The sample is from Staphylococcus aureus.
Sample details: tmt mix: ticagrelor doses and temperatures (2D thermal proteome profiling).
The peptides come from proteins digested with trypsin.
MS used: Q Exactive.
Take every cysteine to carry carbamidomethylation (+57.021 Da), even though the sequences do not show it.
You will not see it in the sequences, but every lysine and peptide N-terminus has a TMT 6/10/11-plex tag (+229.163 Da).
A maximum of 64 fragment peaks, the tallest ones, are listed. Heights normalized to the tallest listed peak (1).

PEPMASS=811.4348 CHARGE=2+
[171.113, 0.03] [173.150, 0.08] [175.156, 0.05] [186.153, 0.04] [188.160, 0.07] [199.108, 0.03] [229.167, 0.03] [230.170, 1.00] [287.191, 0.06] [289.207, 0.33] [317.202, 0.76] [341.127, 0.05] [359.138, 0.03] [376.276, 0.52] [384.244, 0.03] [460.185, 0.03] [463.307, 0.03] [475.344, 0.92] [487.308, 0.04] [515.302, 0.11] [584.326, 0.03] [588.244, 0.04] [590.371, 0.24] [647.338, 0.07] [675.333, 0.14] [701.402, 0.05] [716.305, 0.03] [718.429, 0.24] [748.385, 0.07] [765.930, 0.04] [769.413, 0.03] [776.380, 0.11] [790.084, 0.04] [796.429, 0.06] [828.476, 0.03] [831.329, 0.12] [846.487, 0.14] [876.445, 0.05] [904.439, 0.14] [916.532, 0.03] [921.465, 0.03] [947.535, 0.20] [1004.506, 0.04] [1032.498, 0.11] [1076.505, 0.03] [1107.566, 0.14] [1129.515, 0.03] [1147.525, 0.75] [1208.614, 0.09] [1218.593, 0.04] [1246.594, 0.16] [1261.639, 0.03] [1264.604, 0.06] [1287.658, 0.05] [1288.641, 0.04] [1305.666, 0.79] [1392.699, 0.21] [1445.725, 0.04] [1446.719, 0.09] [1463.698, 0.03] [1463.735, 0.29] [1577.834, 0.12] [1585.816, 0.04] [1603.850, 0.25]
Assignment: SPTCTQQDVK (99%)
Modified residues: only the fixed ones
Molecular formula: C62[13C]8H118N16[15N]2O23S
Precursor mass error: +0.2 ppm
Intensity explained: 80%
Backbone bonds with an ion: 9 of 9
Protein's organism: Staphylococcus aureus
Precursor neutral mass: 1620.855 Da
Residues the ladder does not order: none
Fragment ions:
mz,ion
376.276,y_1 +K
475.344,y_2 +V
590.371,y_3 +D
718.429,y_4 +Q
846.487,y_5 +Q
947.535,y_6 +T
1107.566,y_7 +C
1208.614,y_8 +T
1305.666,y_9 +P
317.202,b_1 +S
515.302,b_3 +PT
675.333,b_4 +C
776.380,b_5 +T
904.439,b_6 +Q
1032.498,b_7 +Q
1147.525,b_8 +D
1246.594,b_9 +V
701.402,y_4-NH3
828.476,y_5-H2O
1287.658,y_9-H2O
1288.641,y_9-NH3
1129.515,b_8-H2O
289.207,a_1
487.308,a_3
647.338,a_4
748.385,a_5
876.445,a_6
1004.506,a_7
1218.593,a_9
171.113,internal PT-CO
199.108,internal PT
341.127,internal PTC-H2O
359.138,internal PTC
460.185,internal PTCT
588.244,internal PTCTQ
716.305,internal PTCTQQ
230.170,whole tag